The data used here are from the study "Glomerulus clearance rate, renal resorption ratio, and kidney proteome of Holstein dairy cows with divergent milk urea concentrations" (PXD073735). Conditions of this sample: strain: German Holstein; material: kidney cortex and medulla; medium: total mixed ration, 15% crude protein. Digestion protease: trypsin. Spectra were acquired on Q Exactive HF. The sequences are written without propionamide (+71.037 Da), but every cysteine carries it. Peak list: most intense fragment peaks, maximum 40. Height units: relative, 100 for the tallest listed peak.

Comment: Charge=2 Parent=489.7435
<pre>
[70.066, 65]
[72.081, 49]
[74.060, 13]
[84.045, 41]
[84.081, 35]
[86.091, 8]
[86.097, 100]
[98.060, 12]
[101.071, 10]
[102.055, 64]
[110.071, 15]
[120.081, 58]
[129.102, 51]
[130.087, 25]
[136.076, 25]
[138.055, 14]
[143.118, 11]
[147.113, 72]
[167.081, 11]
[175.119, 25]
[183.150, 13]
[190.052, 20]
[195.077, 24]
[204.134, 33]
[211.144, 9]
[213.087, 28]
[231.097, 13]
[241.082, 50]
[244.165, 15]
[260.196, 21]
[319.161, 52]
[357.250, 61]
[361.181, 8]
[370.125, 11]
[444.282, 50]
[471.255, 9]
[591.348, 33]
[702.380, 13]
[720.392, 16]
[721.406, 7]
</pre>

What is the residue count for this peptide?
Peptide length = 8 residues.

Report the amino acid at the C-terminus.
K = lysine.

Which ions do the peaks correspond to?
y1 147.11
y2 260.20
y3 357.25
y4 444.28
y5 591.35
y6 720.39
y1-H2O 129.10
y1-NH3 130.09
y6-H2O 702.38
b2-H2O 241.08
b3-H2O 370.13
a1 102.06
a2 231.10
internal PL-CO 183.15
internal PL 211.14
immonium P 70.07
immonium E-H2O 84.05
immonium K-NH3 84.08
immonium L/I 86.10
immonium F 120.08

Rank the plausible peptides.
EEEFSPLK 99%

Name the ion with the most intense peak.
It is immonium L/I at m/z 86.097: the immonium ion of leucine or isoleucine.

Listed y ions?
y1, y2, y3, y4, y5 and y6.

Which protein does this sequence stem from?
UDP-N-acetylglucosamine pyrophosphorylase 1 like 1 (UAP1L1, A0AAA9SCQ9), residues 403 to 410.

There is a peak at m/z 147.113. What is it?
The identity of the m/z 147.113 peak is y1: the last residue (K), charge 1+.